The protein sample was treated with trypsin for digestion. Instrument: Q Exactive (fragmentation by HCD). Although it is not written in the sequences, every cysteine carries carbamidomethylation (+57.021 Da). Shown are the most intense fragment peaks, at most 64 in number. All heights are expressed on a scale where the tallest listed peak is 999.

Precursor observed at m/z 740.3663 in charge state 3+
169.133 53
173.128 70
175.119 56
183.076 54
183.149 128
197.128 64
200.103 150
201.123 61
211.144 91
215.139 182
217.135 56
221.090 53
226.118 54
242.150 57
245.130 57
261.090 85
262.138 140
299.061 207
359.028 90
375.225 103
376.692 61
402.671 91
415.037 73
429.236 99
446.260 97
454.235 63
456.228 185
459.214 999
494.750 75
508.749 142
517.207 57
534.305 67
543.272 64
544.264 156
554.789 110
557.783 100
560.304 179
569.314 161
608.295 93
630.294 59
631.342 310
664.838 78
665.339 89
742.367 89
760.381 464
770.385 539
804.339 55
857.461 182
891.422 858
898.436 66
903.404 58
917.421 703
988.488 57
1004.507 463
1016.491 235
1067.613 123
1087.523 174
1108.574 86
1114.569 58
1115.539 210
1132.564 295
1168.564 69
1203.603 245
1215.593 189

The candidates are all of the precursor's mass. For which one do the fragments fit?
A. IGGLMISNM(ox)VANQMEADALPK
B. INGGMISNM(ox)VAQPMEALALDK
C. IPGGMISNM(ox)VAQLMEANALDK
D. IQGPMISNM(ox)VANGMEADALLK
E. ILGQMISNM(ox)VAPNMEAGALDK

C fits best. Counting the matched b and y ions gives 0 for A, 3 for B, 18 for C, 3 for D and 7 for E.

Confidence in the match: highly likely, 95%
Peak labels: y2 = 262.14 | y3 = 375.23 | y4 = 446.26 | y5 = 560.30 | y6 = 631.34 | y7 = 760.38 | y8 = 891.42 | y9 = 1004.51 | y10 = 1132.56 | y11 = 1203.60 | b2 = 211.14 | b5 = 456.23 | b6 = 569.31 | b8 = 770.39 | b9 = 917.42 | b10 = 1016.49 | b11 = 1087.52 | b12 = 1215.59 | y4-NH3 = 429.24 | y5-NH3 = 543.27 | y7-H2O = 742.37 | y10-NH3 = 1115.54 | y10-H2O^2 = 557.78 | a2 = 183.15 | a10 = 988.49 | internal IS-CO = 173.13 | internal AQ = 200.10 | internal IS = 201.12 | internal MI-CO = 217.14 | internal QL = 242.15 | internal MI = 245.13 | internal ME = 261.09